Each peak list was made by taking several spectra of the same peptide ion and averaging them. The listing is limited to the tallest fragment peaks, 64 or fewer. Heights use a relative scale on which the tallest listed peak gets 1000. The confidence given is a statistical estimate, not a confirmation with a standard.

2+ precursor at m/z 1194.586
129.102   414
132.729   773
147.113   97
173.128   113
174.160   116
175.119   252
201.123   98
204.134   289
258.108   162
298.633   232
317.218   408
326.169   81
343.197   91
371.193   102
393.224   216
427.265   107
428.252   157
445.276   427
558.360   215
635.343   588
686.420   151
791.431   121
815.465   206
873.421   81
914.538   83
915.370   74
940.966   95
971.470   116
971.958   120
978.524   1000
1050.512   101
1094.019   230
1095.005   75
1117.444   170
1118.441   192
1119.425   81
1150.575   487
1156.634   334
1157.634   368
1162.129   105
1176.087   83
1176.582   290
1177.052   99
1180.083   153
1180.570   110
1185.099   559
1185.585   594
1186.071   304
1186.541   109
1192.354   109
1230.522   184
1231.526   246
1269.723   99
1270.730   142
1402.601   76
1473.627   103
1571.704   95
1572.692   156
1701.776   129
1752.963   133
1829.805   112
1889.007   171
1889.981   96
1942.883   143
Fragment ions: 147.11 y1, 204.13 y2, 317.22 y3, 445.28 y4, 558.36 y5, 686.42 y6, 815.47 y7, 914.54 y8, 1156.63 y11, 1269.72 y12, 201.12 b2, 129.10 y1-H2O, 427.27 y4-H2O, 428.25 y4-NH3, 173.13 a2, 1185.59 precursor-H2O++, 1186.07 precursor-NH3++, 371.19 int EQI, 1157.63 y11 isotope, 1270.73 y12 isotope
Sequence: SISSACATSAHCIGNAVEQIQLGK - 0.98
Formula: C98H166N30O35S2
Calculated mass: 2387.1573 Da
Intensity explained: 35%
Protein: 3-oxoacyl-[acyl-carrier-protein] synthase 1 (fabB, P0A953)
Residues: 158-181
Species: Escherichia coli
Order not fixed by the main ion series: S1-I2, S3-C12, G14-A16

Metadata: This sample is of Escherichia coli origin. Fragmentation | HCD.